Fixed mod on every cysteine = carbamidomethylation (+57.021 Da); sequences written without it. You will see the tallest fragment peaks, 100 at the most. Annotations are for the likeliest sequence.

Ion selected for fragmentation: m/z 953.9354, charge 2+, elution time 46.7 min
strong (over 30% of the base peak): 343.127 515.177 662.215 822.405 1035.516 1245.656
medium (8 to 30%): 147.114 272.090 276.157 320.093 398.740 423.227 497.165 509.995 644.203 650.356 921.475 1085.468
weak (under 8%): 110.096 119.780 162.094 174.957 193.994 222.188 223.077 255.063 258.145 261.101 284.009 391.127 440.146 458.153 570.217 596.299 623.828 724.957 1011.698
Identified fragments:
147.114  y1
258.145  y2-H2O
276.157  y2
423.227  y3
644.203  b6-H2O
650.356  y6
662.215  b6
822.405  y8
921.475  y9
1035.516  y10
1085.468  b10
1245.656  y12
Match: [+43.0058]-N[+0.9840]EADGMPINVGDGGLFEK
Conf.: highly likely
PTMs: carbamylation on the N-terminus and deamidation on N1
Precursor mass error: +7.8 ppm
Matched intensity: 54%
Backbone bonds with an ion: 8 of 17
Taxon: Homo sapiens

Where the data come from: Organism: Homo sapiens. Proteins were cut into peptides with trypsin. Note that fragmentation was by HCD.